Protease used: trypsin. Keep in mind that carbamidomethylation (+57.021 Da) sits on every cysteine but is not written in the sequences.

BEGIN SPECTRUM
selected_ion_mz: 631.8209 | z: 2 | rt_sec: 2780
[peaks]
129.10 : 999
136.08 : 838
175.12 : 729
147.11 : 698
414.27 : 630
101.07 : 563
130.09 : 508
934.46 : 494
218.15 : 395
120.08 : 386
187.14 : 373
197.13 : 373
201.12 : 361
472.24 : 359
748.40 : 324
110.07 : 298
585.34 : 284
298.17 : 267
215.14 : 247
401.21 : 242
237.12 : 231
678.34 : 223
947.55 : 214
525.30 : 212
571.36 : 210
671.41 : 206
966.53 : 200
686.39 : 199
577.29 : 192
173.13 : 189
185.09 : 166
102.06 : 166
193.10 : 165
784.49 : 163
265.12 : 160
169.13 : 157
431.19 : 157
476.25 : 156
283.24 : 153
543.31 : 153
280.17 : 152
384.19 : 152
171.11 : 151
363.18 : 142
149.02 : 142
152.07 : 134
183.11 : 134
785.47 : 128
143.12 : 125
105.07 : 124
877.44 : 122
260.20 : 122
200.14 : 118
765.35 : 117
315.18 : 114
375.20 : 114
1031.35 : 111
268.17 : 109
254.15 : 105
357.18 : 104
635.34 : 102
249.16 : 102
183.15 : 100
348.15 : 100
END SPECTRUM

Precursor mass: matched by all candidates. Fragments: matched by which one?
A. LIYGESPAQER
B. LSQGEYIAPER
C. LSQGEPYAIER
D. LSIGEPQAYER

Answer: B, LSQGEYIAPER. In terms of matched b and y ions, the counts are 1 for A, 7 for B, 5 for C and 2 for D.

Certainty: 0.99
Annotation: 175.12 y1, 401.21 y3, 585.34 y5, 748.40 y6, 877.44 y7, 934.46 y8, 201.12 b2, 384.19 y3-NH3, 183.11 b2-H2O, 173.13 a2, 101.07 imm(Q), 102.06 imm(E), 136.08 imm(Y)
Probable second peptide in the scan: LTTYLKEPVAK/2 at m/z 631.87, with 147.11 y1, 215.14 b2, 218.15 y2, 414.27 y4, 543.31 y5, 671.41 y6, 784.49 y7, 947.55 y8